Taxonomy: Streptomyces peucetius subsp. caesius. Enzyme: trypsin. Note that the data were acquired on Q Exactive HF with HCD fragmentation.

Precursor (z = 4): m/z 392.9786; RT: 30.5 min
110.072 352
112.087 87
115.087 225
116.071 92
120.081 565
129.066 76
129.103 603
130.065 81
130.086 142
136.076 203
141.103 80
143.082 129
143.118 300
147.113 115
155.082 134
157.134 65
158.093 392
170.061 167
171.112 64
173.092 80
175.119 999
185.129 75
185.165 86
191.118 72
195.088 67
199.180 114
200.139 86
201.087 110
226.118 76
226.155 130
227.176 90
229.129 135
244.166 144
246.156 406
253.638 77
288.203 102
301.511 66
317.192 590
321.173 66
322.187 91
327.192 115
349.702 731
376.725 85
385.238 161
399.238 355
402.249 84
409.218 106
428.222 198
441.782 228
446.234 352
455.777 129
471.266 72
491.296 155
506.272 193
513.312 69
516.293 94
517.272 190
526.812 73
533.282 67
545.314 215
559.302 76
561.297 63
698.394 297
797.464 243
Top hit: [Carbamidomethyl]-IRKQDVIAAAEAAR (prob. 70%); else IRK[Carbamidomethyl]QDVIAAAEAAR (prob. 15%); else other (prob. 15%)
Peak labels under the best match: 175.119 (y1) | 246.156 (y2) | 317.192 (y3) | 446.234 (y4) | 517.272 (y5) | 171.112 (b1) | 698.394 (b5) | 349.702 (b5++) | 797.464 (b6) | 399.238 (b6++) | 455.777 (b7++) | 491.296 (b8++) | 526.812 (b9++) | 158.093 (y1-NH3) | 229.129 (y2-NH3) | 428.222 (y4-H2O) | 321.173 (y7-H2O++) | 143.118 (a1) | 115.087 (internal AA-CO) | 143.082 (internal AA) | 157.134 (internal IA-CO) | 173.092 (internal AE-CO) | 185.129 (internal IA) | 201.087 (internal AE) | 112.087 (imm. R-NH3)